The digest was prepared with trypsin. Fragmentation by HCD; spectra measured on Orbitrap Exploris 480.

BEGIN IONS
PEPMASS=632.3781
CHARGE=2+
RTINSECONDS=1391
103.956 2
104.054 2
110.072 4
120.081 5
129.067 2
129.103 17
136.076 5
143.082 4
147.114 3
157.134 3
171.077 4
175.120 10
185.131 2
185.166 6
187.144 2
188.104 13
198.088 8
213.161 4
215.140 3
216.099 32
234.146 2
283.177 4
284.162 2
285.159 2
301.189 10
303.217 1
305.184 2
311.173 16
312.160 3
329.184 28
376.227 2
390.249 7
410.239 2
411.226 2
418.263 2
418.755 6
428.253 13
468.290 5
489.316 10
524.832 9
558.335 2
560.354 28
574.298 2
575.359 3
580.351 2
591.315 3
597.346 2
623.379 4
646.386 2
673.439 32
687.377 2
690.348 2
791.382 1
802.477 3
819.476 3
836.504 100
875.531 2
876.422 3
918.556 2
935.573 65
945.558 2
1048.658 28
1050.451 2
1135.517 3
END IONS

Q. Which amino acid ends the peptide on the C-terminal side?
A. R = arginine.

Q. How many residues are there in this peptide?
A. 11 residues in total.

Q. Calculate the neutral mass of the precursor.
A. 1262.742 Da, which is the difference m/z − 1.00728 multiplied by 2.

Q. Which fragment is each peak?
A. 175.120 (y(1) +R) | 303.217 (y(2) +K) | 390.249 (y(3) +S) | 489.316 (y(4) +V) | 560.354 (y(5) +A) | 673.439 (y(6) +L) | 836.504 (y(7) +Y) | 418.755 (y(7)²⁺) | 935.573 (y(8) +V) | 468.290 (y(8)²⁺) | 1048.658 (y(9) +L) | 524.832 (y(9)²⁺) | 575.359 (y(10)²⁺ +T) | 216.099 (b(2) +NT) | 329.184 (b(3) +L) | 428.253 (b(4) +V) | 591.315 (b(5) +Y) | 819.476 (y(7)-NH3) | 198.088 (b(2)-H2O) | 311.173 (b(3)-H2O) | 312.160 (b(3)-NH3) | 410.239 (b(4)-H2O) | 411.226 (b(4)-NH3) | 687.377 (b(6)-NH3) | 188.104 (a(2)) | 301.189 (a(3)) | 623.379 (prec-H2O²⁺) | 157.134 (LA-CO internal) | 185.131 (LA internal) | 185.166 (LV-CO internal) | 187.144 (TL-CO internal) | 213.161 (LV internal) | 215.140 (TL internal) | 376.227 (LVY internal) | 136.076 (Imm-Y)

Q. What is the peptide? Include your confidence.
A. NTLVYLAVSKR
How sure: near certain

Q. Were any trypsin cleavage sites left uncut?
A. 1: after K10.

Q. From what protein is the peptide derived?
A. CreA protein (creA, Q72EK5, Nitratidesulfovibrio vulgaris), residues 114 to 124.

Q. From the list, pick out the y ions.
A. y1, y2, y3, y4, y5, y6, y7, y8, y9 and y10.

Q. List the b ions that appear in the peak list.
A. b2, b3, b4 and b5.